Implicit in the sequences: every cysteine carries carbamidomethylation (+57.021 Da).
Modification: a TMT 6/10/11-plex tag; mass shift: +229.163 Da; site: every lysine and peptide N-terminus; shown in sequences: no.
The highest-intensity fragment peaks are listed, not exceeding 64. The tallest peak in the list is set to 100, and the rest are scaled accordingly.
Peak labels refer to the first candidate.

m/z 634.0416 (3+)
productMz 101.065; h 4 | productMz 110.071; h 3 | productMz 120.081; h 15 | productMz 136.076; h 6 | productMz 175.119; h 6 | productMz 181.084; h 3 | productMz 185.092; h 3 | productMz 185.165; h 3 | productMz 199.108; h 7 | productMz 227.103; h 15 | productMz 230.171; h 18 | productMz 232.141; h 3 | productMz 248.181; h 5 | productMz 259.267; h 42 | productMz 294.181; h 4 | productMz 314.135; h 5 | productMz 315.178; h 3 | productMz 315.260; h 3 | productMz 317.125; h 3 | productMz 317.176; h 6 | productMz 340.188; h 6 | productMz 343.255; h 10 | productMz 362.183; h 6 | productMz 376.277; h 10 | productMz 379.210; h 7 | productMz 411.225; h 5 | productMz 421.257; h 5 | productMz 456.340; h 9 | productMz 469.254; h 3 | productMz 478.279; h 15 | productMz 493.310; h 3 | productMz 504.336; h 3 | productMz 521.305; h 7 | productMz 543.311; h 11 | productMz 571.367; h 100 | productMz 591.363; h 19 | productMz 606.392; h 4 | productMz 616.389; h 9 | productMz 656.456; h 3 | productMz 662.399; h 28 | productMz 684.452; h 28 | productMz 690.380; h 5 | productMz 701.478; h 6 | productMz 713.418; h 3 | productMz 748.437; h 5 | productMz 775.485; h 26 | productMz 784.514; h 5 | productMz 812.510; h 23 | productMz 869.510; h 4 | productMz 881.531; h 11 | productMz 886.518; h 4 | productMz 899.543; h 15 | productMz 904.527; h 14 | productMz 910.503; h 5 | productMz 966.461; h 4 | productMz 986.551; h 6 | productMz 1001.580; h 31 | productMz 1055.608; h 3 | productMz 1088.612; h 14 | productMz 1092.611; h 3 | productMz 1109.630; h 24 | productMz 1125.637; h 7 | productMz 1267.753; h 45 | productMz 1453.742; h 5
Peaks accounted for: [(571.367, "b3"), (1001.580, "y9"), (684.452, "b4"), (662.399, "y6"), (775.485, "y7"), (812.510, "b5"), (591.363, "y5"), (230.171, "whole tag"), (478.279, "y4"), (120.081, "imm F"), (227.103, "internal PE"), (899.543, "b6"), (904.527, "y8"), (1088.612, "y10"), (881.531, "b6-H2O"), (343.255, "b1"), (456.340, "b2"), (379.210, "y3"), (199.108, "internal PE-CO"), (1125.637, "b8"), (175.119, "y1"), (362.183, "y3-NH3"), (340.188, "internal PEL"), (411.225, "internal PELA"), (784.514, "a5"), (314.135, "internal SPE"), (886.518, "y8-H2O"), (656.456, "a4"), (315.260, "a1"), (232.141, "y2"), (185.092, "internal SP")]
Interpretation: LLDIQSPELAIVFGR
Posterior probability: 99%
Theoretical neutral mass: 1899.1032 Da; Explained intensity: 64%; Bond coverage: 14 of 14; Protein's organism: Bacillus subtilis

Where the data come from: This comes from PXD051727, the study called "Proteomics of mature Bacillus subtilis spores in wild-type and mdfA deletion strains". Sample from Bacillus subtilis PY79. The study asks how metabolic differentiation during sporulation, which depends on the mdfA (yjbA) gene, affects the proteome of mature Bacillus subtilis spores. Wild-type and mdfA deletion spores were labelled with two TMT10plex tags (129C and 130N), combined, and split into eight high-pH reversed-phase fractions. Proteolytic enzyme: trypsin. Source instrument: Orbitrap Fusion.